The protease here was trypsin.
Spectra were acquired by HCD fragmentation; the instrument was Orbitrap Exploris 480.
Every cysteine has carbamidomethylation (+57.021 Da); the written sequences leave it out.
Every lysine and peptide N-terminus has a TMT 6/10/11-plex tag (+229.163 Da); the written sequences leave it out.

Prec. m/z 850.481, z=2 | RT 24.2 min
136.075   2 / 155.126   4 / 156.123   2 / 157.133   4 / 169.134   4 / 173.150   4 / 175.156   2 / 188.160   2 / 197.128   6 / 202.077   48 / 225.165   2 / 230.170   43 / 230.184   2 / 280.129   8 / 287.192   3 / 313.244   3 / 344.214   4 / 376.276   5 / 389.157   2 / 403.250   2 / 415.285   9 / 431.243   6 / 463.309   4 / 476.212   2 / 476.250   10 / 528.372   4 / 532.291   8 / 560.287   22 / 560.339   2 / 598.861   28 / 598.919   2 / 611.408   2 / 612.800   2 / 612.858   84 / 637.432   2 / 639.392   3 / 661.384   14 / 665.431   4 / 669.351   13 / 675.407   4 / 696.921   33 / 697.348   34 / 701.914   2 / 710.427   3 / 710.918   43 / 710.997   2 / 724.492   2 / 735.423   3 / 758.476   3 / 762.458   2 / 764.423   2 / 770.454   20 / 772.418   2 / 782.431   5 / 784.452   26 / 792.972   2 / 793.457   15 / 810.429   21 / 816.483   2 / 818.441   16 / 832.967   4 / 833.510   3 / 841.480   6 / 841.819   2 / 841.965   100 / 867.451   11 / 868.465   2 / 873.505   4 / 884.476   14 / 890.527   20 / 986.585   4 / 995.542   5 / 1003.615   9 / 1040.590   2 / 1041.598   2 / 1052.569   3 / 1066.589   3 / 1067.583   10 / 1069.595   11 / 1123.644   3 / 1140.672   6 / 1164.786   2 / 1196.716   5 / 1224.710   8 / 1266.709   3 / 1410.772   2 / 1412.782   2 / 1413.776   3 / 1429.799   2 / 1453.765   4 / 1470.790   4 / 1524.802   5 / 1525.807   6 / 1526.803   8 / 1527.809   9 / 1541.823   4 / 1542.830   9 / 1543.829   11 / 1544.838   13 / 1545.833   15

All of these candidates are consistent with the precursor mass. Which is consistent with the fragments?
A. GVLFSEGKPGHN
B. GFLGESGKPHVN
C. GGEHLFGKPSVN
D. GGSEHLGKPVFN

Option: D; peptide: GGSEHLGKPVFN. Matched b and y ions per candidate: 3 for A, 4 for B, 4 for C and 19 for D.

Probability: 0.99
Labelled peaks:
* 841.965 = p-NH3++
* 612.858 = b8++
* 710.918 = b10++
* 230.170 = whole tag
* 697.348 = b5
* 784.452 = b11++
* 560.287 = b4
* 810.429 = b6
* 890.527 = y6
* 661.384 = b9++
* 669.351 = a5
* 867.451 = b7
* 476.250 = y4
* 1003.615 = y7
* 415.285 = internal-GK
* 532.291 = a4
* 280.129 = y2
* 1224.710 = b8
* 1140.672 = y8
* 197.128 = internal-PV
* 841.480 = p-H2O++
* 431.243 = b3
* 782.431 = a6
* 1196.716 = a8
* 873.505 = y6-NH3
* 665.431 = internal-HLGK
* 986.585 = y7-NH3
* 528.372 = internal-LGK
* 344.214 = b2
* 169.134 = internal-PV-CO
* 833.510 = y5
* 287.192 = b1
* 1123.644 = y8-NH3
* 1413.776 = y11
* 611.408 = internal-GKPV
* 403.250 = a3
* 816.483 = y5-NH3
* 701.914 = b10-H2O++